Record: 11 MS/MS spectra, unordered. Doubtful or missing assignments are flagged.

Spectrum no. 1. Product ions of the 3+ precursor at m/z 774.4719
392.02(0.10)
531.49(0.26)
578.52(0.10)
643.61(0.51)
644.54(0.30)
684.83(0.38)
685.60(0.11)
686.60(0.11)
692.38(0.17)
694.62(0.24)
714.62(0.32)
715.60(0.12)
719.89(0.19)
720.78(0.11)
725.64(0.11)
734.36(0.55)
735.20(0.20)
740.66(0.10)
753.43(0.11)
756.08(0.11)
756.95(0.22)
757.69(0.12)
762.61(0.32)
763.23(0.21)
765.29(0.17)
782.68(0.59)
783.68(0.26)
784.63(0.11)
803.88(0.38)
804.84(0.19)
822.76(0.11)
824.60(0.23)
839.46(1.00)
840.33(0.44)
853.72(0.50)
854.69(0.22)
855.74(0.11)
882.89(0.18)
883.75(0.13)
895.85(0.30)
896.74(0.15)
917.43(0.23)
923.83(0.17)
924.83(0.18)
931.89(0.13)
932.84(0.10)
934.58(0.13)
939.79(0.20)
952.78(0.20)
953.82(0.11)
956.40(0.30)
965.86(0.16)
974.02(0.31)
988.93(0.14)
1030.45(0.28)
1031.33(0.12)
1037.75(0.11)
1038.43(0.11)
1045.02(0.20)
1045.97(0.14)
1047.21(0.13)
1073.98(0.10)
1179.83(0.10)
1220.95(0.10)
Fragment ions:
mz,ion
392.02,y7 2+
643.61,b6
684.83,b13 2+
714.62,b7
715.60,b7 isotope
734.36,b14 2+
782.68,y7
783.68,y7 isotope
803.88,y15 2+
839.46,y16 2+
853.72,y8
854.69,y8 isotope
882.89,b9
883.75,b9 isotope
952.78,y9
953.82,y9 isotope
974.02,y19 2+
988.93,b19 2+
1073.98,b21 2+
Assignment: FILLGVAPAPLQ[+0.9840]FVAPNILLGR isolated at M+1 (highly likely)
Modifications: deamidation on Q12
Formula: C113H182N26O26
Protein's organism: Selaginella moellendorffii
Precursor neutral mass: 2320.394 Da (M+1 peak)
Residues whose order the peaks leave open: F1-L3, L4-V6, P8-A9, P10-F13, P16-L19, L20-G21

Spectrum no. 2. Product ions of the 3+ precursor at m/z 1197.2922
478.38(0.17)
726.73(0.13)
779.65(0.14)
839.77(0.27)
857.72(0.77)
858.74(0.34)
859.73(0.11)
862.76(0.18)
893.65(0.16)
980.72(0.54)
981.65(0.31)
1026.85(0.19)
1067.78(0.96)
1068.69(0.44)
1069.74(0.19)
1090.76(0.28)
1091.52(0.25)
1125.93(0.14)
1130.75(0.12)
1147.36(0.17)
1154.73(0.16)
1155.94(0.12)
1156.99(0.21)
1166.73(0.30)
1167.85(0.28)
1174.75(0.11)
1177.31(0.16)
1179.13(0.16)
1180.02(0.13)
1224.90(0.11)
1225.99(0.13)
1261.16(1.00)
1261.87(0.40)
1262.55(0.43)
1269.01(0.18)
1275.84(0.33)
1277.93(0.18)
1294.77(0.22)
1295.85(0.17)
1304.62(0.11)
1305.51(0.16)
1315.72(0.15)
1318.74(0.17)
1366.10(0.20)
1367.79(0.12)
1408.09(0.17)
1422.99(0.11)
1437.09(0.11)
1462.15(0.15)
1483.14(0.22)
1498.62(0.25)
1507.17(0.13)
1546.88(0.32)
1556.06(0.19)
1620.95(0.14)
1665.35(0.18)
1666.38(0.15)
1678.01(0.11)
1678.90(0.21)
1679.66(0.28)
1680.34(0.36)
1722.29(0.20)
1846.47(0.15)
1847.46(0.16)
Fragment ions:
mz,ion
478.38,y4
779.65,y7
839.77,b9-H2O
857.72,b9
858.74,b9 isotope
862.76,b17 2+
893.65,y8
980.72,y9
981.65,y9 isotope
1067.78,y10
1068.69,y10 isotope
1090.76,b21 2+
1147.36,b22 2+
1154.73,b12
1166.73,y11
1167.85,y11 isotope
1261.16,b24 2+
1294.77,y12
1295.85,y12 isotope
1304.62,b25 2+
1366.10,y25 2+
Assignment: IQGIGAGFIPSILDVEILDEVIQVSSNDSVEMAK isolated at M+3 (more likely than not); or IQGIGAGFIPSILDVEILDEVIQ[+0.9840]VSSNDSVEMAK isolated at M+2 (less likely)
Protein's organism: Selaginella moellendorffii
Precursor neutral mass: 3588.855 Da (M+3 peak)

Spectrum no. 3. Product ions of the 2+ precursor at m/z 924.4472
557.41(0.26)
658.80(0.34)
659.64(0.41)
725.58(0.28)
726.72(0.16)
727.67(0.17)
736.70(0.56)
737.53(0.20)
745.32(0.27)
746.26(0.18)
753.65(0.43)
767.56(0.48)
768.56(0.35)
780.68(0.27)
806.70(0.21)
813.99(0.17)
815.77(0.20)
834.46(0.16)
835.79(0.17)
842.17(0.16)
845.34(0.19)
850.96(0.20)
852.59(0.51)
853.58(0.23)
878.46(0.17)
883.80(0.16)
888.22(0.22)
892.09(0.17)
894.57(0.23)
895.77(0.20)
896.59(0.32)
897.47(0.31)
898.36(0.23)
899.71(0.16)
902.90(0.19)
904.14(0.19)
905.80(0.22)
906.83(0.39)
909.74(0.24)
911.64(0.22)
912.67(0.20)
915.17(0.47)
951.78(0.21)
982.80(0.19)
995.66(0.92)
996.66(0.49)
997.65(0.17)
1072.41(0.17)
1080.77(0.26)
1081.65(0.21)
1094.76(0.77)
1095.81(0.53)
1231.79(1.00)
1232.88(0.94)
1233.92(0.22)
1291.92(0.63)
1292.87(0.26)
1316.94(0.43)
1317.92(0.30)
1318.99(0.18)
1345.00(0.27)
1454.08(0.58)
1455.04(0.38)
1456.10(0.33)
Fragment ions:
mz,ion
725.58,a7
753.65,b7
767.56,y6
780.68,y13 2+
845.34,y14 2+
852.59,b8
853.58,b8 isotope
896.59,y7
915.17,parent-H2O 2+
951.78,b9
995.66,y8
996.66,y8 isotope
1080.77,b10
1081.65,b10 isotope
1094.76,y9
1095.81,y9 isotope
1231.79,y10
1232.88,y10 isotope
Assignment: SAENTLHVVEGMQFER isolated at M+1 (almost certain)
Modifications: none
Formula: C78H123N23O27S
Precursor neutral mass: 1846.880 Da (M+1 peak)
Residues whose order the peaks leave open: S1-A2, N4-L6, G11-R16

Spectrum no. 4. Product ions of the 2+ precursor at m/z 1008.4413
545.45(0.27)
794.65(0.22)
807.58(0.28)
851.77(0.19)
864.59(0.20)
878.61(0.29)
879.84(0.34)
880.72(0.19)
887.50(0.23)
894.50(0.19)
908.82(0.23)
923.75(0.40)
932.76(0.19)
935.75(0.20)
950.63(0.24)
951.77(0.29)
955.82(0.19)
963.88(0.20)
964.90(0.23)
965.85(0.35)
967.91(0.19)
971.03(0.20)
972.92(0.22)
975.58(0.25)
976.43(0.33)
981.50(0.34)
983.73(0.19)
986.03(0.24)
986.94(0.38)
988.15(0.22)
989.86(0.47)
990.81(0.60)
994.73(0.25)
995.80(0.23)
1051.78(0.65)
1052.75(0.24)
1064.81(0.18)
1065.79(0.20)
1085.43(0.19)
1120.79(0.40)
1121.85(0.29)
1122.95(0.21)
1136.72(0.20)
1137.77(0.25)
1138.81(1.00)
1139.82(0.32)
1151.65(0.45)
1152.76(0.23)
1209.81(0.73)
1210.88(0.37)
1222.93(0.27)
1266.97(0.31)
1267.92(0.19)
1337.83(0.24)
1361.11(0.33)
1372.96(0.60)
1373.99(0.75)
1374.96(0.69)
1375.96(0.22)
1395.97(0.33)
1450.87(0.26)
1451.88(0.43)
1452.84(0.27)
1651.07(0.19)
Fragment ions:
mz,ion
794.65,y6
807.58,b6
878.61,b7
923.75,y7
994.73,y8
1051.78,y9
1052.75,y9 isotope
1138.81,y10
1139.82,y10 isotope
1209.81,y11
1210.88,y11 isotope
1337.83,b12
1372.96,y12
1651.07,y14
Assignment: M[+15.9949]AFDYYASGAEDQW[+3.9949]TLK (highly likely)
Modifications: oxidation on M1 and oxidation to kynurenine on W14
Formula: C90H126N20O31S
Protein's organism: Selaginella moellendorffii
Precursor neutral mass: 2014.868 Da
Residues whose order the peaks leave open: M1-F3, D4-Y5, Q13-K17

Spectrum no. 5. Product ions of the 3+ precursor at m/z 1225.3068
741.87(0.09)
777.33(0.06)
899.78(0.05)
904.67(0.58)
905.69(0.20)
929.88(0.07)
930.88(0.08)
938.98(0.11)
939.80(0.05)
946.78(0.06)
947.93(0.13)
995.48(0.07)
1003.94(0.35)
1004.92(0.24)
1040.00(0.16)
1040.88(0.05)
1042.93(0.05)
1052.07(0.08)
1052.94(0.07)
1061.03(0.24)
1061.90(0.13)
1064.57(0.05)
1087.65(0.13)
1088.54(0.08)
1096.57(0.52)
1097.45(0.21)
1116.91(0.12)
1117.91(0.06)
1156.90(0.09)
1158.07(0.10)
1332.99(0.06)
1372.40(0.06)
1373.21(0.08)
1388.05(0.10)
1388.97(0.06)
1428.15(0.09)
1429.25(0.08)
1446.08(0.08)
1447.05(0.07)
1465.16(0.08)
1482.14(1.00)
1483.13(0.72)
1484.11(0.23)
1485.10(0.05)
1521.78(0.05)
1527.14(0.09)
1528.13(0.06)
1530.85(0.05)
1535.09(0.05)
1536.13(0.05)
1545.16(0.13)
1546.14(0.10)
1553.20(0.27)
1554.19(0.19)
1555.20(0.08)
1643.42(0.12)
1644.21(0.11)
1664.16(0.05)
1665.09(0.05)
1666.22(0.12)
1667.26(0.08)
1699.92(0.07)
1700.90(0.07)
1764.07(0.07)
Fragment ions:
mz,ion
741.87,y13 2+
777.33,y14 2+
929.88,y8
930.88,b8
1042.93,y9
1096.57,b20 2+
1156.90,y10
1372.40,y25 2+
1482.14,y13
1483.13,y13 isotope
1535.09,y14-H2O
1536.13,y14-NH3
1553.20,y14
1554.19,y14 isotope
1643.42,b30 2+
1666.22,y15
1667.26,y15 isotope
Assignment: M[+15.9949]ALWLDAIEN[+0.9840]HPTVQSAILAPDLNLENANIIQK isolated at M+1 (less likely); or M[+15.9949]ALWLDAIENHPTVQ[+0.9840]SAILAPDLNLENANIIQK isolated at M+1 (less likely)
Precursor neutral mass: 3672.899 Da (M+1 peak)

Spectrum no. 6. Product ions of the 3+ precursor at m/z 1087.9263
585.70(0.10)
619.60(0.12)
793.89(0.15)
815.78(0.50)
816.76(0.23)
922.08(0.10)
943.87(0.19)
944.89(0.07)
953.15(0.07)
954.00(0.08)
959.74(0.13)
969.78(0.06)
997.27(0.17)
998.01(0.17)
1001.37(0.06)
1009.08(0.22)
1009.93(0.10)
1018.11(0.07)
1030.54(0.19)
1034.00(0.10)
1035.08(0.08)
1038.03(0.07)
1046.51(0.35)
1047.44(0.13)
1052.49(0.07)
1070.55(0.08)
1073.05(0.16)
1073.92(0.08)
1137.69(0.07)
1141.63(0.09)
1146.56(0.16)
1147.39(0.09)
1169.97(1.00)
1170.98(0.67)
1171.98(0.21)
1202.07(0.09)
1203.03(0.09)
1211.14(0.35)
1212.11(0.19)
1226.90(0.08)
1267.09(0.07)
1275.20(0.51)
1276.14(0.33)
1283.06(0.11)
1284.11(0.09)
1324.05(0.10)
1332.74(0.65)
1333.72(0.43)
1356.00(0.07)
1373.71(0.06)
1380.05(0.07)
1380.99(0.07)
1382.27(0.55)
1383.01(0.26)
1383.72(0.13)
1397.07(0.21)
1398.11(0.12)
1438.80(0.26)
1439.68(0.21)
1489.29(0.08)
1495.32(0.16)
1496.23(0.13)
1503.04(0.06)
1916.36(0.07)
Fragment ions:
mz,ion
585.70,y10 2+
619.60,y5
793.89,b14-H2O 2+
815.78,y7
816.76,y7 isotope
922.08,y23 3+
943.87,y8
944.89,y8 isotope
954.00,y16 2+
969.78,b9
1018.11,y17 2+
1038.03,b18-H2O 2+
1046.51,b18 2+
1073.05,y9
1073.92,y9 isotope
1137.69,y19-H2O 2+
1169.97,y10
1170.98,y10 isotope
1211.14,y20 2+
1226.90,b11
1275.20,y21 2+
1283.06,y11
1284.11,y11 isotope
1324.05,y22-H2O 2+
1332.74,y22 2+
1356.00,b12
1380.05,y12-H2O
1382.27,y23 2+
1438.80,y24 2+
1503.04,b13
Assignment: TAVLLVDKEEQEFTFLN[+0.9840]LPEKPVPSFLR isolated at M+1 (highly likely)
Modifications: deamidation on N17
Formula: C152H238N34O45
Precursor neutral mass: 3260.757 Da (M+1 peak)
Residues whose order the peaks leave open: T1-L4, E10-Q11, T14-N17, P22-V23, P24-R28

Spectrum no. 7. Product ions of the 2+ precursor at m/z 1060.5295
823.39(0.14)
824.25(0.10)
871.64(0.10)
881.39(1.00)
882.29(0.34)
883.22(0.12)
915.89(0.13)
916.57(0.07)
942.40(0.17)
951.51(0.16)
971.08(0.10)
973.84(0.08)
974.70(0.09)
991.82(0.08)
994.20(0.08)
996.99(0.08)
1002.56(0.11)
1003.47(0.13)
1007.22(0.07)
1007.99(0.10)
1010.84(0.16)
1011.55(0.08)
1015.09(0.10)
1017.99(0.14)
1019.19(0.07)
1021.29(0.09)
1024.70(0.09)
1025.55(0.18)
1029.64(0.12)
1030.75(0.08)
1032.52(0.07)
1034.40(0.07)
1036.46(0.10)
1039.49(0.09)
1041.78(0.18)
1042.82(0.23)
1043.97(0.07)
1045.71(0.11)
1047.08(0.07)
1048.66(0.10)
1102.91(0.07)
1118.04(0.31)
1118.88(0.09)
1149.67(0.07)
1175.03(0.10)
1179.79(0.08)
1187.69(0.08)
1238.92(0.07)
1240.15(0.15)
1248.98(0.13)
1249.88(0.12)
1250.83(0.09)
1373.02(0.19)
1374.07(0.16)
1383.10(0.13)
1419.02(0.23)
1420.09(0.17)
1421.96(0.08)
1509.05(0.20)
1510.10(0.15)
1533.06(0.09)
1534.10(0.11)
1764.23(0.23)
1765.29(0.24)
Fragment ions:
mz,ion
871.64,b8
1248.98,y12
1249.88,y12 isotope
1421.96,b14-H2O
1509.05,y14
1510.10,y14 isotope
1764.23,y17
1765.29,y17 isotope
Assignment: AFHPSAPYPAGIETAFSDLK isolated at M+1 (less likely)
Precursor neutral mass: 2119.044 Da (M+1 peak)

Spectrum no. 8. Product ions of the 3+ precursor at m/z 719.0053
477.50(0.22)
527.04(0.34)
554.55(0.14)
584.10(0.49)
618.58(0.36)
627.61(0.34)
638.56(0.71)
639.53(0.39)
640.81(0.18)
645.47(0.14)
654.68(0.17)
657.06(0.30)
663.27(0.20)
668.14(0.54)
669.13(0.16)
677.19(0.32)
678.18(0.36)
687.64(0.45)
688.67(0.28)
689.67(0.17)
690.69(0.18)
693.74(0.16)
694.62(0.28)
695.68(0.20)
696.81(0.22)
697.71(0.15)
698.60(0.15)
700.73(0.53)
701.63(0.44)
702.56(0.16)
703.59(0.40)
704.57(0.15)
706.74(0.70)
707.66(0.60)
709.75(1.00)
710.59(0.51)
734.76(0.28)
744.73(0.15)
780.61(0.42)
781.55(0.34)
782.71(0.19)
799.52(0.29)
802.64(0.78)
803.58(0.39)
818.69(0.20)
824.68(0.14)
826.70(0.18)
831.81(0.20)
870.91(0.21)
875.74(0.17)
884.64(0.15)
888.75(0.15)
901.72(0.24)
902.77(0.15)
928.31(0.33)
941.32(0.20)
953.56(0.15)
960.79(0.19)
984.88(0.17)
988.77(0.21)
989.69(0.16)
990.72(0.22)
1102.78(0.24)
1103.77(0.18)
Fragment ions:
mz,ion
477.50,b8 2+
527.04,b9 2+
687.64,y5
802.64,y6
803.58,y6 isotope
824.68,b7
901.72,y7
902.77,y7 isotope
953.56,b8
988.77,y8
989.69,y8 isotope
Assignment: SFEEHGHEVN[+0.9840]SVDWNLVR (about even); or SFEEHGHEVNSVDWNLVR isolated at M+1 (less likely)
Precursor neutral mass: 2153.994 Da

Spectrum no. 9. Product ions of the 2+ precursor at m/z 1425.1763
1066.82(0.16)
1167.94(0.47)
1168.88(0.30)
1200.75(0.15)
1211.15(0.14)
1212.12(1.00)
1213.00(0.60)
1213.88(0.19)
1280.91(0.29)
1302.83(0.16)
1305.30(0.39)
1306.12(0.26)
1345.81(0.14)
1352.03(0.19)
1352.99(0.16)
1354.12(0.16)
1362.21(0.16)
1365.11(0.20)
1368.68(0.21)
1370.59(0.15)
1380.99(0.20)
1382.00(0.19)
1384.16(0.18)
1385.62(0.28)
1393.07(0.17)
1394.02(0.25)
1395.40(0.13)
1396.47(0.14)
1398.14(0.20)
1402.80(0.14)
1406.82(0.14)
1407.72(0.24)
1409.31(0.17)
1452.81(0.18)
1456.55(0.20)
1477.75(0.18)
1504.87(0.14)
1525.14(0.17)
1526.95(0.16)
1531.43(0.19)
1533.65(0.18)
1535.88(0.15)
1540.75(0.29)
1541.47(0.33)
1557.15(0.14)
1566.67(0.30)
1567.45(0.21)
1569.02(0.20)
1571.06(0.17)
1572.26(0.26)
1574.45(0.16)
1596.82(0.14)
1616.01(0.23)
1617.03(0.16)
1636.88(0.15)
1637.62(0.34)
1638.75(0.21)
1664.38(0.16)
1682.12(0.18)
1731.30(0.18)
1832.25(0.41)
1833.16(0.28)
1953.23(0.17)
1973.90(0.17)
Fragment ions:
mz,ion
1066.82,y10
1167.94,y11
1168.88,y11 isotope
1280.91,y12
1302.83,y23 2+
1352.03,y13
1352.99,y13 isotope
1452.81,y14
1569.02,b13
1616.01,y15
1617.03,y15 isotope
1682.12,b14
1832.25,y17
1833.16,y17 isotope
Assignment: LMWNPEFVTDYTAITGEGAEYIAEK isolated at M+1 (more likely than not)
Precursor neutral mass: 2848.338 Da (M+1 peak)

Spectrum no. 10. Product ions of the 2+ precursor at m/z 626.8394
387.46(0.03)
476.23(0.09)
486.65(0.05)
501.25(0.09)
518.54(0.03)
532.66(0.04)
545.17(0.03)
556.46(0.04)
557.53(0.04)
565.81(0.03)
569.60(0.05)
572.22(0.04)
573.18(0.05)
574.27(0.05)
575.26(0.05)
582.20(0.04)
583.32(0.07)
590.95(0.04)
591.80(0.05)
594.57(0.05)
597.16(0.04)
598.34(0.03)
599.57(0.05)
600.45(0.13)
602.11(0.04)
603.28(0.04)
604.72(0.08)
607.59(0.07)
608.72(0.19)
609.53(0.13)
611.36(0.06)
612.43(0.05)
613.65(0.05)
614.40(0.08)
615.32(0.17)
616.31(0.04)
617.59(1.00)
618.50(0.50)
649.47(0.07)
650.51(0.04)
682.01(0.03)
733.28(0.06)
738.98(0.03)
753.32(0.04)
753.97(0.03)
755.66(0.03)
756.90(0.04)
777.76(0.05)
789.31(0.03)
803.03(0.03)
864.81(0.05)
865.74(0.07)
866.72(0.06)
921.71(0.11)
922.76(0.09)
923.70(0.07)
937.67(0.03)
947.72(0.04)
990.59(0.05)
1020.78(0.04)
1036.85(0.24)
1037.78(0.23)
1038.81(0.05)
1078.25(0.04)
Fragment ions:
mz,ion
387.46,y3
486.65,y4
617.59,parent-H2O 2+
777.76,y6
864.81,y7
865.74,b8
921.71,y8
947.72,b9-NH3
1036.85,y9
Assignment: SKDGSQYVVIR isolated at M+1 (almost certain)
Modifications: none
Formula: C54H90N16O18
Protein's organism: Selaginella moellendorffii
Precursor neutral mass: 1251.664 Da (M+1 peak)
Residues whose order the peaks leave open: S1-K2, Q6-Y7, V9-R11

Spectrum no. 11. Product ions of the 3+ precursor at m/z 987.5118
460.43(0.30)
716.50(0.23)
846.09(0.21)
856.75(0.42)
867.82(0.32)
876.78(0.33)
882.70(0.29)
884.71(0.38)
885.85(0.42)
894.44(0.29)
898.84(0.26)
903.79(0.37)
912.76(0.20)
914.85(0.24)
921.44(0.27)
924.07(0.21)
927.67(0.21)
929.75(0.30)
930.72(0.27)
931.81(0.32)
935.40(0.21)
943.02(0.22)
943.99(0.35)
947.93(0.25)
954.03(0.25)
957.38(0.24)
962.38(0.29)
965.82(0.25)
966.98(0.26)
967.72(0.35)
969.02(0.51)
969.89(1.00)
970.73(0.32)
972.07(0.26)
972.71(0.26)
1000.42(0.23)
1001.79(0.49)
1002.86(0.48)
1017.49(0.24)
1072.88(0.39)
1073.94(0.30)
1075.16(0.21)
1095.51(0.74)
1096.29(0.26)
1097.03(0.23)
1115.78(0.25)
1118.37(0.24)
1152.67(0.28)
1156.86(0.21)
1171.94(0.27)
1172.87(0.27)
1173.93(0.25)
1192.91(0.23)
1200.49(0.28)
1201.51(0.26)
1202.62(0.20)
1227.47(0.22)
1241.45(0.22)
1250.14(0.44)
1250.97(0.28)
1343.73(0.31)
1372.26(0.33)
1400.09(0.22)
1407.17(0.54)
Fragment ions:
mz,ion
460.43,y4
716.50,b7
912.76,y8-H2O
1001.79,y9
1072.88,y10
1073.94,y10 isotope
1171.94,y11
1200.49,b23 2+
Assignment: VTSEEAVSVVLEEDEAVVAAEELVELAK isolated at M+3 (about even)
Precursor neutral mass: 2959.514 Da (M+3 peak)

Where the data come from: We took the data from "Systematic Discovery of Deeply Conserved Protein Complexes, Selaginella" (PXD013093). The sample was taken from Selaginella moellendorffii. For digestion, trypsin was used. Note that the instrument was Orbitrap Fusion Lumos. Fragment m/z values are accurate only to about 0.5.